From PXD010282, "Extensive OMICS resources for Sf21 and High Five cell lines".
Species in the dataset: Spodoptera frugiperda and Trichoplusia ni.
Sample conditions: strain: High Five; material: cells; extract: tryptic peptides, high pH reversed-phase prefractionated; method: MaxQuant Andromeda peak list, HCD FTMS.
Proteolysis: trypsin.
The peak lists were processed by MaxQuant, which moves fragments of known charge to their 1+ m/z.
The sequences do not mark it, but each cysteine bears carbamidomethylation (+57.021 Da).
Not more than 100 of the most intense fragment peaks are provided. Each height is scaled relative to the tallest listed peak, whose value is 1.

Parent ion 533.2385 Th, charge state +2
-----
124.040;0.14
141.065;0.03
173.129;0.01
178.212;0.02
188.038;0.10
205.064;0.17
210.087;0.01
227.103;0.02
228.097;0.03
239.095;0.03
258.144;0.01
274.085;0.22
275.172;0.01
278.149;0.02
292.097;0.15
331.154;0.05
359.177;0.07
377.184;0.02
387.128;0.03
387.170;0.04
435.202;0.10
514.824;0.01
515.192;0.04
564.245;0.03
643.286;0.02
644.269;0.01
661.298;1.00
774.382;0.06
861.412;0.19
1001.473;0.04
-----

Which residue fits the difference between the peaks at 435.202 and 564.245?
Gap 129.043: glutamate (E), residue mass 129.043.

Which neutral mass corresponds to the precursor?
It comes to 1064.462 Da, via (m/z − 1.00728) × 2.

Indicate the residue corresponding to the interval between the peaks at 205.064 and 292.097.
The spacing of 87.033 matches serine (S), whose residue mass is 87.032.

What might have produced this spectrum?
#1 GM(ox)SIPECQK [99%]

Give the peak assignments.
275.172 = y2 +QK; 435.202 = y3 +C; 564.245 = y4 +E; 661.298 = y5 +P; 331.154 = y5^2; 774.382 = y6 +I; 861.412 = y7 +S; 205.064 = b2 +GM(ox); 292.097 = b3 +S; 258.144 = y2-NH3; 643.286 = y5-H2O; 644.269 = y5-NH3; 141.065 = b2-CH4SO; 228.097 = b3-CH4SO; 274.085 = b3-H2O; 387.170 = b4-H2O; 227.103 = internal PE; 515.192 = internal PECQ

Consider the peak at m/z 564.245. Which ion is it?
The identity of the m/z 564.245 peak is y4: the last 4 residues (ECQK), charge 1+.

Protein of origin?
Citrate synthase (LOC113496076, A0A7E5VS57, Trichoplusia ni), residues 97 to 105.

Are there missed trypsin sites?
Zero.

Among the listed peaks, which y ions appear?
y2, y3, y4, y5, y6 and y7.